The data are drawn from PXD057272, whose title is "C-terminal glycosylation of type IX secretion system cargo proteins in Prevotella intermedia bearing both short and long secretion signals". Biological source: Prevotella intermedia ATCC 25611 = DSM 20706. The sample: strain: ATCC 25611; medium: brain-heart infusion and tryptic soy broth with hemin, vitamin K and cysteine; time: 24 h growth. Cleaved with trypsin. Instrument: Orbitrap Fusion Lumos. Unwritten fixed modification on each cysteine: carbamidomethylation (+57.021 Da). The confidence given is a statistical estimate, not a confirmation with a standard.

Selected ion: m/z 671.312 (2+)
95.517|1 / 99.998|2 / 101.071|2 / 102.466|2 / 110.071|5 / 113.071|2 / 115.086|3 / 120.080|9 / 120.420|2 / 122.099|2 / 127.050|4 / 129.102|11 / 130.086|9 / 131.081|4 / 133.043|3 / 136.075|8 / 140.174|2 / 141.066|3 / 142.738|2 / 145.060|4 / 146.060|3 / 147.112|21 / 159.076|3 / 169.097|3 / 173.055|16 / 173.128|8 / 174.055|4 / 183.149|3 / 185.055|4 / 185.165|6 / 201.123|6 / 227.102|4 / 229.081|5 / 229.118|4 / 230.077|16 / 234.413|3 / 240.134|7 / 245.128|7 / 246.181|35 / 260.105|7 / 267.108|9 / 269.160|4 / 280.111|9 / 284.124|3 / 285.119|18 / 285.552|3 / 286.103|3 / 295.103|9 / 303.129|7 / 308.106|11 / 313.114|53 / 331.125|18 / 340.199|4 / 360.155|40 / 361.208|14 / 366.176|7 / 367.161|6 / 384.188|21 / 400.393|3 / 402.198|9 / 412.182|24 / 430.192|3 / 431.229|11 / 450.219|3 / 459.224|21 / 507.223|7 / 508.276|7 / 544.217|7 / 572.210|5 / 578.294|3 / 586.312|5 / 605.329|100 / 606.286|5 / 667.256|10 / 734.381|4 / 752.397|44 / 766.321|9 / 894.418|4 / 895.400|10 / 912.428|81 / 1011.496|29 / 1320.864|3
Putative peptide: N(+0.98)GGTVCFPFDVK, 99%
Modified residues: deamidation on N1
Chemical formula: C60H88N14O19S
Theoretical neutral mass: 1340.6071 Da
Cleavages seen: 10 of 11
Stretches of unproven order: N1-G2
Peak labels: 605.329 [y5], 912.428 [y7], 313.114 [b4-H2O], 752.397 [y6], 360.155 [int PFD], 246.181 [y2], 1011.496 [y8], 412.182 [b5-H2O], 147.112 [y1], 459.224 [int PFDV], 331.125 [b4], 230.077 [b3], 173.055 [b2], 361.208 [y3], 308.106 [int CF], 129.102 [y1-H2O], 895.400 [y7-NH3], 402.198 [a5], 120.080 [F immonium], 280.111 [int CF-CO], 130.086 [y1-NH3], 173.128 [int TV-CO], 303.129 [a4], 260.105 [int VC], 508.276 [y4], 507.223 [int FPFD], 245.128 [int FP], 201.123 [int TV], 572.210 [b6-H2O], 734.381 [y6-H2O], 145.060 [a2], 894.418 [y7-H2O], 131.081 [int GT-CO], 159.076 [int GT], 430.192 [b5], 141.066 [int GT-H2O], 133.043 [C(cam) immonium]